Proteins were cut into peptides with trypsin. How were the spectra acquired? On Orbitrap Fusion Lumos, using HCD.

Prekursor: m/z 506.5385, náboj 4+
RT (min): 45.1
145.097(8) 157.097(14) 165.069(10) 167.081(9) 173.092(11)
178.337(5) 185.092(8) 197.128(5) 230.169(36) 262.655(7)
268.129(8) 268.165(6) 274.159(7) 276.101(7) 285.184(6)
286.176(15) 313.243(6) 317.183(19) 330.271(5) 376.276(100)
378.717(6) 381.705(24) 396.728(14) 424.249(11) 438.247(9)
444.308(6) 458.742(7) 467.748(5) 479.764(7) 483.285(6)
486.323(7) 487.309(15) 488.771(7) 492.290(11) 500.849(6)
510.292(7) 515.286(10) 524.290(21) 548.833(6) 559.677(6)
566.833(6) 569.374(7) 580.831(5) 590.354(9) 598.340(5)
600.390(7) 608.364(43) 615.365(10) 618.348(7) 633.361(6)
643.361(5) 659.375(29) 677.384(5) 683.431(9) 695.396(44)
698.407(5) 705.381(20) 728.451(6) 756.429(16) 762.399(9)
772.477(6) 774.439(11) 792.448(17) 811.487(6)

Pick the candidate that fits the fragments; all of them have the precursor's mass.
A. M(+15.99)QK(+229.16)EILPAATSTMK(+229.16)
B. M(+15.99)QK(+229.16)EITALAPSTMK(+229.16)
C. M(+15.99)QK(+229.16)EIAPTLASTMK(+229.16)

B

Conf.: very high, 99%
Peaks accounted for:
  376.28 y1
  608.36 y3
  695.40 y4
  792.45 y5
  396.73 y5^2
  276.10 b2
  633.36 b3
  317.18 b3^2
  762.40 b4
  381.71 b4^2
  438.25 b5^2
  488.77 b6^2
  524.29 b7^2
  580.83 b8^2
  590.35 y3-H2O
  677.38 y4-H2O
  774.44 y5-H2O
  698.41 b4-CH4SO
  811.49 b5-CH4SO
  479.76 b6-H2O^2
  515.29 b7-H2O^2
  145.10 int TA-CO
  157.10 int PS-CO
  167.08 int PS-H2O
  173.09 int TA
  185.09 int PS
  268.17 int ITA-H2O
  286.18 int ITA
  486.32 int QK(+229.16)
  487.31 int K(+229.16)E
  600.39 int K(+229.16)EI
  615.37 int QK(+229.16)E
  728.45 int QK(+229.16)EI
  230.17 tag ion